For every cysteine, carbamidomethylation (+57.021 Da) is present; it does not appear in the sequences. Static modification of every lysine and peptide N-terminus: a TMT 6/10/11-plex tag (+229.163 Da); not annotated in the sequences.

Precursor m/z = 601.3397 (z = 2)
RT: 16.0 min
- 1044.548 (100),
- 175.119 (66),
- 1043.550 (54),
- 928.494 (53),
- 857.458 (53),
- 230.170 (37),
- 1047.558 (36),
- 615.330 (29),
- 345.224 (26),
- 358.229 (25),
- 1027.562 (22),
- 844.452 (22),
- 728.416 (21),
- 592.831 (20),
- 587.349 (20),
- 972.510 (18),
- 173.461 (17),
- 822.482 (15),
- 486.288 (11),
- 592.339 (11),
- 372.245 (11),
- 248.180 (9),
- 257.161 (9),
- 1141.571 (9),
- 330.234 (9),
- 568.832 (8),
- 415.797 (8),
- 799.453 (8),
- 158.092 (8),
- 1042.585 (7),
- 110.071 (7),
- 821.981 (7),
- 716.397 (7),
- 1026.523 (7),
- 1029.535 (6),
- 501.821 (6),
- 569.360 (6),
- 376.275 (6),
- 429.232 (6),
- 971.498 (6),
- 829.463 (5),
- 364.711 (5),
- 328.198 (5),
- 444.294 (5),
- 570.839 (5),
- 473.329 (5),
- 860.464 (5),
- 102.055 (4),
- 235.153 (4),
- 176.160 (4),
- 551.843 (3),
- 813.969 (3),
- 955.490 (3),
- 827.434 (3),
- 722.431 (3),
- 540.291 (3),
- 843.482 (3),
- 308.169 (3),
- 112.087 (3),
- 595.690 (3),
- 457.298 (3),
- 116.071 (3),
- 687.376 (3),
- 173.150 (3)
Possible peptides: {"QQELEAVR": "almost certain"}
Monoisotopic mass: 1200.6665 Da
Precursor error: -1.4 ppm
Matched intensity: 52%
Bond coverage: 7 of 7
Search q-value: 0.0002
Residues whose order the peaks leave open: none
Interpreted peaks: 175.119 y1, 345.224 y3, 587.349 y5, 716.397 y6, 844.452 y7, 358.229 b1, 486.288 b2, 615.330 b3, 728.416 b4, 857.458 b5, 928.494 b6, 1027.562 b7, 158.092 y1-NH3, 257.161 y2-NH3, 328.198 y3-NH3, 827.434 y7-NH3, 330.234 a1, 829.463 a5, 592.339 p-H2O 2+, 592.831 p-NH3 2+, 102.055 imm. E, 112.087 imm. R-NH3, 230.170 tag ion

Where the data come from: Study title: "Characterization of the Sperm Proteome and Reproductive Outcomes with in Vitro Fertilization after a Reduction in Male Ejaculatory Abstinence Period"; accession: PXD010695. The sample under study is from Homo sapiens. The sample: material: sperm from semen; clinical group: normal. Proteolysis: trypsin. The measurements used Orbitrap Fusion as the mass spectrometer and HCD for fragmentation.